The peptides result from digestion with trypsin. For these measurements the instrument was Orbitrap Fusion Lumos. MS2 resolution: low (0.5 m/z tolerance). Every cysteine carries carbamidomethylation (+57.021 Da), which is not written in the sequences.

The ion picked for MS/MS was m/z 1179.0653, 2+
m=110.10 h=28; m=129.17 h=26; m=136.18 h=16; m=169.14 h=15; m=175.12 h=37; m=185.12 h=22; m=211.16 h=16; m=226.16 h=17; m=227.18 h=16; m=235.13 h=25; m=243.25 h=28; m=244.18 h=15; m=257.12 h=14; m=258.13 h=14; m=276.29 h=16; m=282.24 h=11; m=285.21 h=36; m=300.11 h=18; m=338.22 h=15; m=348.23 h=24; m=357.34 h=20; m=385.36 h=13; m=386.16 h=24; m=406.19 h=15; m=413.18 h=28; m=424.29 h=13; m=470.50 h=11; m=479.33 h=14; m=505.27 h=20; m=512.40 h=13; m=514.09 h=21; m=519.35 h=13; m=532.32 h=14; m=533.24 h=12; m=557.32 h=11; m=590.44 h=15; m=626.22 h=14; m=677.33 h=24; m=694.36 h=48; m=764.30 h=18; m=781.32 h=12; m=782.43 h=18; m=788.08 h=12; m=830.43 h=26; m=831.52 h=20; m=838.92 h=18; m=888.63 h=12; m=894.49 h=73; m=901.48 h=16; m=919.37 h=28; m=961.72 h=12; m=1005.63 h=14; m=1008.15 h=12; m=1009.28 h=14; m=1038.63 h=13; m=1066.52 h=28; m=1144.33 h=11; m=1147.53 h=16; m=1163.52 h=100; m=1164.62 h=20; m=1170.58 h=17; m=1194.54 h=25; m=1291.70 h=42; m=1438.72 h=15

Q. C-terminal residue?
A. R, arginine.

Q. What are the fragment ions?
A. 175.12 y1 +R, 338.22 y2 +Y, 694.36 y5 +PQM, 894.49 y7 +TV, 1163.52 y10 +PGD, 1291.70 y11 +K, 1438.72 y12 +F, 838.92 y14²⁺ +TH, 1005.63 y17²⁺ +ADF, 235.13 b2 +SF, 348.23 b3 +I, 782.43 b7, 919.37 b8 +H, 1194.54 b10 +FK, 677.33 y5-NH3, 764.30 b7-H2O, 901.48 b8-H2O, 1066.52 y9 or b9, 110.10 immonium H, 136.18 immonium Y, 1164.62 y10 iso1

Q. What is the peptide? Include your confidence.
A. SFIADFTHFKPGDTVPQMYR
Conf.: 90%

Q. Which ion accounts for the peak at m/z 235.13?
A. Identity of m/z 235.13: b2 - the first 2 residues (SF), charge 1+.

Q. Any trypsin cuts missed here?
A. Count: 0.

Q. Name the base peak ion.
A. At m/z 1163.52: y10, corresponding to the last 10 residues (PGDTVPQMYR), charge 1+.